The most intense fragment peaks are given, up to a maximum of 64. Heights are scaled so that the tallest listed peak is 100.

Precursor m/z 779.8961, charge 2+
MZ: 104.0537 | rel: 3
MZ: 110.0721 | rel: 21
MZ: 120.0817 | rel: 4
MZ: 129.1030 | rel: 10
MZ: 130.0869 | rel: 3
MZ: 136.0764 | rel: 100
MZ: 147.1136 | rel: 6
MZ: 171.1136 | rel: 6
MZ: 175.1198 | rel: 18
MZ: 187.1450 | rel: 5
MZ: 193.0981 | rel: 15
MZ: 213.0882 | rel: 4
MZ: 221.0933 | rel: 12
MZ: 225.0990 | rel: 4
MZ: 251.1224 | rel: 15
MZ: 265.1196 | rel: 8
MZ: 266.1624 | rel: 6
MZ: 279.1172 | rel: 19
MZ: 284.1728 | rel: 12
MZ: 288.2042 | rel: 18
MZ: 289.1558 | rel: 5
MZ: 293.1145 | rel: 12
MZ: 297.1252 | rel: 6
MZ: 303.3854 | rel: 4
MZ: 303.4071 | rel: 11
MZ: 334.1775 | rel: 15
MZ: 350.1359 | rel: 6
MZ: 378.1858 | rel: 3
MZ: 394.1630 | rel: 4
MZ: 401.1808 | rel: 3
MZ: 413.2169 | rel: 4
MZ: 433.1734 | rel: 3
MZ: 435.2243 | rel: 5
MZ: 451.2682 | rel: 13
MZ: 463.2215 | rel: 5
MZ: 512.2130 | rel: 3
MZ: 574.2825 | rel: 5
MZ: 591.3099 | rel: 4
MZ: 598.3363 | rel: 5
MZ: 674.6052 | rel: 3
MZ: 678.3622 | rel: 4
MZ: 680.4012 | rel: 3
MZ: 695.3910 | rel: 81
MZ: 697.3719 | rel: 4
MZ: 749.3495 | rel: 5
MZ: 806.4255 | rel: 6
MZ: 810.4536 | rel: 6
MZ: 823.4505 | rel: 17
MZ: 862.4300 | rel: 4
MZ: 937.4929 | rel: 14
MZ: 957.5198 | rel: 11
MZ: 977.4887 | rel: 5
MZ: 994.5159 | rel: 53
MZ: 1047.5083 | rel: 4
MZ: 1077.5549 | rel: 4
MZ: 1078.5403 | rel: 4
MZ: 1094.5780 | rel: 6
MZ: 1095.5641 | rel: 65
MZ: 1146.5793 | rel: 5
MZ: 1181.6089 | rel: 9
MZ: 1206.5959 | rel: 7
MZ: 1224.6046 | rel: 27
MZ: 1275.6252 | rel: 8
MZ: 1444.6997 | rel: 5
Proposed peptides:
#1 MFVSHFINAVEHK, probability 0.99
Mods: none | Molecular formula: C72H107N19O18S | Matched intensity: 23% | Bond coverage: 10 of 12 | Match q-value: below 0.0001 | From protein: Serpin, putative (Spn43Ab, Q9U5W8) | Location: 324-336 | Order taken from the database: M1-F2, N8-A9
Peak labels: immonium M at 104.0537, immonium H at 110.0721, immonium F at 120.0817, y1-H2O at 129.1030, y1-NH3 at 130.0869, y1 at 147.1136, a2 at 251.1224, y2-H2O at 266.1624, b2 at 279.1172, y2 at 284.1728, b3 at 378.1858, y3 at 413.2169, y10(2+) at 591.3099, y6 at 697.3719, b6 at 749.3495, y7 at 810.4536, b7 at 862.4300, y8 at 957.5198, b9 at 1047.5083, y9-NH3 at 1077.5549, y9 at 1094.5780, b10 at 1146.5793, y10 at 1181.6089, b11 at 1275.6252
Further peaks fit a co-eluting peptide: LGYETGNQPFYLR (2+), giving b2 at 171.1136, y1 at 175.1198, y2 at 288.2042, b3 at 334.1775, y3 at 451.2682, b4 at 463.2215, y4 at 598.3363, y5 at 695.3910, y6 at 823.4505, y7 at 937.4929, y8 at 994.5159, y9 at 1095.5641, y10 at 1224.6046, y12 at 1444.6997

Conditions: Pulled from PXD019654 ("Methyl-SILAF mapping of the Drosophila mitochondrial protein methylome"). Source organism: Drosophila melanogaster. Digestion of the proteins employed trypsin. Fragmentation type: HCD.